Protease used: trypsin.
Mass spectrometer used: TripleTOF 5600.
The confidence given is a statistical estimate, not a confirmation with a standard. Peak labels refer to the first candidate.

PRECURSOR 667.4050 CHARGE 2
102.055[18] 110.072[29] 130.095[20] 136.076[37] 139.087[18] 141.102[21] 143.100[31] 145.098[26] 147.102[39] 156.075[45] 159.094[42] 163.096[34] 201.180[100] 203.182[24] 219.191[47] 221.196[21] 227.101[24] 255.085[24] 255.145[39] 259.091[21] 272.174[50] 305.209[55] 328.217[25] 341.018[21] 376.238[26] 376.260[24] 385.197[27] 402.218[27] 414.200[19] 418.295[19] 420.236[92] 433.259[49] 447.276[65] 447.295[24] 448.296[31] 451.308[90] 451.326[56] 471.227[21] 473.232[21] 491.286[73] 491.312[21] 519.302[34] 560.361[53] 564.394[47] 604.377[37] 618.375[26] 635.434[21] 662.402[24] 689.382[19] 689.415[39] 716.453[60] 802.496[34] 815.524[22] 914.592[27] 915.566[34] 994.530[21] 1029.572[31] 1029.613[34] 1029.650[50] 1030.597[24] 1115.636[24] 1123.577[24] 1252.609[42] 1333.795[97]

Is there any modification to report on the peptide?
Yes. Modification(s): an iTRAQ 8-plex tag on the N-terminus.

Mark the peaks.
m/z 255.145: y2-NH3
m/z 272.174: y2
m/z 402.218: y3-NH3
m/z 420.236: b1
m/z 491.312: a2
m/z 519.302: b2
m/z 618.375: b3
m/z 689.415: b4
m/z 716.453: y6
m/z 802.496: b5
m/z 815.524: y7
m/z 914.592: y8
m/z 915.566: b6

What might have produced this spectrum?
(itraq8)-DVVALIFPR
Est. probability: 99%
Lower-ranked matches: n/a

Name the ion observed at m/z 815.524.
m/z 815.524 is assigned as y7, that is, the last 7 residues (VALIFPR), charge 1+.

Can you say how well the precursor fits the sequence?
A theoretical m/z of 667.4109 puts the error at -8.8 ppm.

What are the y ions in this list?
y2, y6, y7 and y8.

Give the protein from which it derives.
Membrane protein (TEU_01480, A0A097QRP1), residues 56 to 64.